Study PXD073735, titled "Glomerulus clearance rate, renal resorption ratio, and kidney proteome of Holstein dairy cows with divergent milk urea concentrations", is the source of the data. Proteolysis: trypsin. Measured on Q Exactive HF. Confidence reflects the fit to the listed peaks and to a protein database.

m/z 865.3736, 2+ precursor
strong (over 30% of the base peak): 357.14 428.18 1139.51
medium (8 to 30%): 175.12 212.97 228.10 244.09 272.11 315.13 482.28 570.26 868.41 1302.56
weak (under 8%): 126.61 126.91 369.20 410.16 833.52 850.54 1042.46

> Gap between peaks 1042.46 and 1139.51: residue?
The interval measures 97.05 and matches proline (P), residue mass 97.05.

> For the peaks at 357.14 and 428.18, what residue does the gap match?
The spacing of 71.04 matches alanine (A), whose residue mass is 71.04.

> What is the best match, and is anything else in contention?
* (+42.01)-ANEAYPC(+71.04)PC(+71.04)DIGHR (prob. 0.99)

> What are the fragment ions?
* 175.12 = y1 +R
* 369.20 = y3 +GH
* 482.28 = y4 +I
* 868.41 = y7 +PC(+71.04)D
* 1042.46 = y8 +C(+71.04)
* 1139.51 = y9 +P
* 570.26 = y9++
* 1302.56 = y10 +Y
* 228.10 = b2 +(+42.01)-AN
* 357.14 = b3 +E
* 428.18 = b4 +A
* 410.16 = b4-H2O
* 244.09 = int. NE
* 272.11 = int. PC(+71.04)
* 315.13 = int. NEA

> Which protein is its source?
Carboxymethylenebutenolidase homolog (CMBL, F1N2I5), residues 2 to 15.

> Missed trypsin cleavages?
No missed cleavages.

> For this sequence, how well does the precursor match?
The expected m/z is 865.3747, making the error -1.3 ppm.